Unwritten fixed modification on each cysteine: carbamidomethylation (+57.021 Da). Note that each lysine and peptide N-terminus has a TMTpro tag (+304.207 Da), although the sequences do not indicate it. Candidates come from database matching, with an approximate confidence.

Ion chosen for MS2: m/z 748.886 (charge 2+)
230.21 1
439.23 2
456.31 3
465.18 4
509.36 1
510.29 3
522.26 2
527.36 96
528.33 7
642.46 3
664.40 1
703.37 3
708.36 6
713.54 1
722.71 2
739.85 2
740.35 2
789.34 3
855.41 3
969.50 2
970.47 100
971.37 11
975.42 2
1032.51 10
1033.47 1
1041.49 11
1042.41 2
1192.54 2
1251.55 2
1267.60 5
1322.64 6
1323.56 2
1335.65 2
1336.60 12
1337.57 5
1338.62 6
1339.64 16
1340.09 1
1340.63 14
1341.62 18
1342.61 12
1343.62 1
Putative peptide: CGWFDAPIAR (99%)
Modified residues: only the fixed ones | Share of listed intensity explained: 72% | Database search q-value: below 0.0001 | Neutral mass: 1495.757 Da
Interpreted peaks:
m/z 456.31: y4+
m/z 465.18: b1+
m/z 510.29: y5-NH3+
m/z 522.26: b2+
m/z 527.36: y5+
m/z 528.33: y5+ M+1
m/z 642.46: y6+
m/z 708.36: b3+
m/z 739.85: precursor-H2O++
m/z 789.34: y7+
m/z 855.41: b4+
m/z 970.47: b5+
m/z 971.37: b5+ M+1
m/z 975.42: y8+
m/z 1032.51: y9+
m/z 1033.47: y9+ M+1
m/z 1041.49: b6+
m/z 1042.41: b6+ M+1
m/z 1251.55: b8+
m/z 1322.64: b9+
m/z 1323.56: b9+ M+1

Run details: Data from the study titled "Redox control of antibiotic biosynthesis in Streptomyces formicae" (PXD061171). Origin (species): Streptomyces formicae. Sample details: material: whole-cell biomass; medium: SFM agar; time: 5 days growth. Digestion was done with trypsin. Instrument: Orbitrap Eclipse; fragmentation: CID. Low-resolution MS/MS; allow 0.5 m/z on fragment masses.